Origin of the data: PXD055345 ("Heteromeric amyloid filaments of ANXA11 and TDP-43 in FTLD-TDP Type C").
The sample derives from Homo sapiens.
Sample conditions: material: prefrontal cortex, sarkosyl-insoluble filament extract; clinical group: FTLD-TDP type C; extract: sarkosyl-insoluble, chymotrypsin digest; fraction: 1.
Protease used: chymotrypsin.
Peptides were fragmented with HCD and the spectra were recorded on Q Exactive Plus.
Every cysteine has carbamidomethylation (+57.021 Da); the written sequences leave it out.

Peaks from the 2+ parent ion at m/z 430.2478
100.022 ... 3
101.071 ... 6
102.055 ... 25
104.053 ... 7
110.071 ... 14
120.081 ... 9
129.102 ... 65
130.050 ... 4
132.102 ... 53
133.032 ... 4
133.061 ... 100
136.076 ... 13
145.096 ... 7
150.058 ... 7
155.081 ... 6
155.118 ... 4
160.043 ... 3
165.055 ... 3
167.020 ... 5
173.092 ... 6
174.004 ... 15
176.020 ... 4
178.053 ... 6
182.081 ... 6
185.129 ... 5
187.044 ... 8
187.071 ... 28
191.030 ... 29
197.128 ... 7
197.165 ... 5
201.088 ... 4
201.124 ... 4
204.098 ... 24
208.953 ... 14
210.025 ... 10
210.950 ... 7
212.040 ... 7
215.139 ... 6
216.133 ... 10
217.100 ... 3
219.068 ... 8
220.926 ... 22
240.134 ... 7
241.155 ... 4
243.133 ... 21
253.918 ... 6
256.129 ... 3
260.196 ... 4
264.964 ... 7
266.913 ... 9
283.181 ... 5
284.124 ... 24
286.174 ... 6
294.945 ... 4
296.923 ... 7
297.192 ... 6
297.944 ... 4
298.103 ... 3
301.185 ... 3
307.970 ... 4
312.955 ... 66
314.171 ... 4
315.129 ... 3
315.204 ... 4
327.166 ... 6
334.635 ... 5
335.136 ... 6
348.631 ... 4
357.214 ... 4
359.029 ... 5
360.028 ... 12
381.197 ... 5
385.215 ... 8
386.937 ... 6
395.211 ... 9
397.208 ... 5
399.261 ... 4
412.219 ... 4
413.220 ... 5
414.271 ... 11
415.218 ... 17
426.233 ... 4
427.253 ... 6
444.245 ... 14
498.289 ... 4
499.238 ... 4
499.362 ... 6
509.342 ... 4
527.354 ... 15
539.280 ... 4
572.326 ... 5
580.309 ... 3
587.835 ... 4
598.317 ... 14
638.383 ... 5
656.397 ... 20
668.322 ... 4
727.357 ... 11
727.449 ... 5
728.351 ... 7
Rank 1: KTALLEAN
Match confidence: good
Competing matches: KATLIEAN (speculative)
Calculated mass: 858.4811 Da
Precursor mass error: -0.0 ppm
Bond coverage: 5 of 7
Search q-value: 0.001
From protein: Pleckstrin homology domain-containing family B member 1 (PLEKHB1, Q9UF11)
Residues: 120-127
Precursor neutral mass: 858.481 Da
Specificity: one end was not made by the enzyme
Order taken from the database: K1-A3
Identified fragments (top candidate):
133.06 y1
204.10 y2
301.19 b3
414.27 b4
527.35 b5
656.40 b6
187.07 y2-NH3
315.13 y3-H2O
509.34 b5-H2O
638.38 b6-H2O
499.36 a5
286.17 int. TAL
314.17 int. LEA
399.26 int. TALL
427.25 int. ALLE
102.06 immonium E